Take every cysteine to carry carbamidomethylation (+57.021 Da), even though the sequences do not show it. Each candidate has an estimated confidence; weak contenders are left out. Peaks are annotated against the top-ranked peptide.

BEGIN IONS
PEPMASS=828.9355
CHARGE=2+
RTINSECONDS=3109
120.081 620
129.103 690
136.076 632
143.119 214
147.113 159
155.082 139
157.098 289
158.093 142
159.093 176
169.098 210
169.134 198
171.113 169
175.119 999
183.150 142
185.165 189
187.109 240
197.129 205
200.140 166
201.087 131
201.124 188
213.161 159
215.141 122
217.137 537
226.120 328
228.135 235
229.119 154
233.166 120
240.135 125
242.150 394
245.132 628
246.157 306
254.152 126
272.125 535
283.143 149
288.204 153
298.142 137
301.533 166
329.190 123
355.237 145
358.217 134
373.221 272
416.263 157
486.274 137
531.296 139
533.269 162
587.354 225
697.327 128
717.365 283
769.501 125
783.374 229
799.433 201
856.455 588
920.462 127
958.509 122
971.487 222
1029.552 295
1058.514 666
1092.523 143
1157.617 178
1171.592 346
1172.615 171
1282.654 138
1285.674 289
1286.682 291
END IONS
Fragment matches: y1-NH3 158.093; y1 175.119; a2 217.137; b2 245.132; int(LIQ) 355.237; b3 358.217; y3 373.221; b4 486.274; y5 587.354; y7 799.433; y8 856.455; y9 971.487; y10 1058.514; y11 1171.592
Proposed sequence: MLIQLSN[Deamidated]GPDTLPTR
Chance of being right: 99%
PTMs: deamidation on N7 | Mass error: +0.7 ppm | Explained intensity: 32% | Bonds covered: 10 of 14 | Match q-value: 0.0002 | Residues whose order the peaks leave open: M1-L2, P9-D10, T11-L12, P13-T14

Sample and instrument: Organism: Streptomyces peucetius subsp. caesius. Proteins were digested with trypsin. Instrument: Q Exactive HF, HCD.